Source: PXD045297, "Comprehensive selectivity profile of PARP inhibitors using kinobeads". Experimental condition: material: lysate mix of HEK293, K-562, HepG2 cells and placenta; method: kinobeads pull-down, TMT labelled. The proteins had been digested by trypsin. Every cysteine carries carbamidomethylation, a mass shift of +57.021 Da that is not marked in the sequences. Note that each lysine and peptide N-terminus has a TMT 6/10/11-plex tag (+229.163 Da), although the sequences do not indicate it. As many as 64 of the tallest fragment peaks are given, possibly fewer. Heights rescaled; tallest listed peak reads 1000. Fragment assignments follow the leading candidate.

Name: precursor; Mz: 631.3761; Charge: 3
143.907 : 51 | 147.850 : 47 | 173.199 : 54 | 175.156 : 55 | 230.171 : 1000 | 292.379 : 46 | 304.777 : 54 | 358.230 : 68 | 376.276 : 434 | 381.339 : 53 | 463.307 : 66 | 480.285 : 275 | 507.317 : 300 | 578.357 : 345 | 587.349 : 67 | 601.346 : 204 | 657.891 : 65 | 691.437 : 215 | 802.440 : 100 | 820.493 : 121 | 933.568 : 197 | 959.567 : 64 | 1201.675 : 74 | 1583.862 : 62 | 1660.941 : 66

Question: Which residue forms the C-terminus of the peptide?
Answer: K, lysine.

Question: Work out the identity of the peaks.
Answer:
| m/z | ion |
|---|---|
| 230.171 | whole tag |
| 358.230 | b1 |
| 376.276 | y1 |
| 480.285 | b4 2+ |
| 507.317 | y2 |
| 578.357 | y3 |
| 601.346 | b6 2+ |
| 657.891 | b7 2+ |
| 691.437 | y4 |
| 820.493 | y5 |
| 933.568 | y6 |
| 959.567 | b4 |
| 1201.675 | b6 |

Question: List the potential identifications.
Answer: QKEDLELAMK
Certainty: 0.99

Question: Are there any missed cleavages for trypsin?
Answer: 1; cleavage was missed after K2.

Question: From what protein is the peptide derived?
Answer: Serine/threonine-protein kinase 10 (STK10, O94804), residues 702 to 711.